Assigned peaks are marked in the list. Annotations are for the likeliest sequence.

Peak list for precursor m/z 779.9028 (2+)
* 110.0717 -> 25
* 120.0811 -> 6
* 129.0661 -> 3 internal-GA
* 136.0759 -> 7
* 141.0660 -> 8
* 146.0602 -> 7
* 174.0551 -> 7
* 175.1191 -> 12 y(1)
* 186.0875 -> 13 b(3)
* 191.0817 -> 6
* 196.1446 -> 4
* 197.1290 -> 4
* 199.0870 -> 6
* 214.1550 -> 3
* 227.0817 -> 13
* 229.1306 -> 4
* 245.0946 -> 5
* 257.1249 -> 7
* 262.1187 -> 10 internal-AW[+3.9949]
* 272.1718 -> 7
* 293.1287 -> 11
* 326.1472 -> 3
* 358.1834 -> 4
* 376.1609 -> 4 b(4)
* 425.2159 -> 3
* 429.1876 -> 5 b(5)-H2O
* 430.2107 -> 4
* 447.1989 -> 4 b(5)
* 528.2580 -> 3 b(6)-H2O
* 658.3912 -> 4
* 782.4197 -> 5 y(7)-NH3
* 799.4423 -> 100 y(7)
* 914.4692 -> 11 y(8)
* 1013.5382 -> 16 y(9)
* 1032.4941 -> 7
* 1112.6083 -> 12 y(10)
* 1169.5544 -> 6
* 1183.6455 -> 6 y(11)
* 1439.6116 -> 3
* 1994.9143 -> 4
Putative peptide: GGAW[+3.9949]AVVDPSVNNLR (fairly confident, 90%)
Mods: oxidation to kynurenine on W4 | Elemental formula: C67H107N21O22 | Precursor mass error: +0.7 ppm | Explained intensity: 55% | Cleavages seen: 7 of 14 | Species: Spodoptera frugiperda | Precursor neutral mass: 1557.791 Da | Order not fixed by the main ion series: G1-A3, P9-L14

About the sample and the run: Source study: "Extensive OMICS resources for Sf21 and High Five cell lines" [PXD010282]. Organisms in this study: Spodoptera frugiperda and Trichoplusia ni. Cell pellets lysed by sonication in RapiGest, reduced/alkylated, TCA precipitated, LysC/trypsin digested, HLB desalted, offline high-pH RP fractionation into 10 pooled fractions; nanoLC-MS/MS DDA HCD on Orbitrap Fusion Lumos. Sample details: strain: Sf21; material: cells; extract: tryptic peptides, high pH reversed-phase prefractionated; method: MaxQuant Andromeda peak list, HCD FTMS. Cleavage enzyme: trypsin. Note that fragments of known charge are reported as if singly charged.